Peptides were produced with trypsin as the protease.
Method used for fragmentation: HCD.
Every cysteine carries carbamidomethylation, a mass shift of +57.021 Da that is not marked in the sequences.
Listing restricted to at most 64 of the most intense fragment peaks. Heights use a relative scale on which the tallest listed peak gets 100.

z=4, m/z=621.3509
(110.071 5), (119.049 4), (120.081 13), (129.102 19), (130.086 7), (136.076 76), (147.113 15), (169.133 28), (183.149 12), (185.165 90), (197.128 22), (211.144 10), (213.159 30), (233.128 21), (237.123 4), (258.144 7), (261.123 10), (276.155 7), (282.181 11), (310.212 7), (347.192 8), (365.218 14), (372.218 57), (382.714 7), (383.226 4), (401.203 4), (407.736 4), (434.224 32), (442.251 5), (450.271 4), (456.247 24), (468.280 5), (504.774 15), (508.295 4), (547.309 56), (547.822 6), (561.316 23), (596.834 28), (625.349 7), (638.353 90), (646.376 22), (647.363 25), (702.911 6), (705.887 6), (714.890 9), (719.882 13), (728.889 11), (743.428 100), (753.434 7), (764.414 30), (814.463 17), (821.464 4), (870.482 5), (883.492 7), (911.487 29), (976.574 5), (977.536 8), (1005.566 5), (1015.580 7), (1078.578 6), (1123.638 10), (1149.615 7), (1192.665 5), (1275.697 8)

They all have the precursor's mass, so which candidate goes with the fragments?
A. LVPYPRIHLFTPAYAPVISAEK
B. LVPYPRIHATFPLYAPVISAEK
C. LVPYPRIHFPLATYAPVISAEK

Pick C, LVPYPRIHFPLATYAPVISAEK. Counting the matched b and y ions gives 18 for A, 18 for B and 22 for C.

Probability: 99%
Fragment assignments:
y7+: 743.428
a2+: 185.165
y17+++: 638.353
Y immonium: 136.076
y7++: 372.218
y5+: 547.309
y4+: 434.224
int(PYPRIH): 764.414
b2+: 213.159
int(VP-CO): 169.133
int(VP): 197.128
y6+: 646.376
int(PY-CO): 233.128
y1-H2O+: 129.102
y8+: 814.463
y1+: 147.113
F immonium: 120.081
int(PL-CO): 183.149
int(PLA): 282.181
int(PY): 261.123
b9+: 1123.638
int(PL): 211.144
y3+: 347.192
y9+: 977.536
b3+: 310.212
b13++: 753.434
y2+: 276.155
y1-NH3+: 130.086
y11+: 1149.615
y2-H2O+: 258.144
y10+: 1078.578
b12++: 702.911
int(PVISA): 468.280
H immonium: 110.071
b15++: 870.482
y18++: 1005.566
b8+: 976.574
y8++: 407.736
int(PLAT): 383.226
int(ISAE): 401.203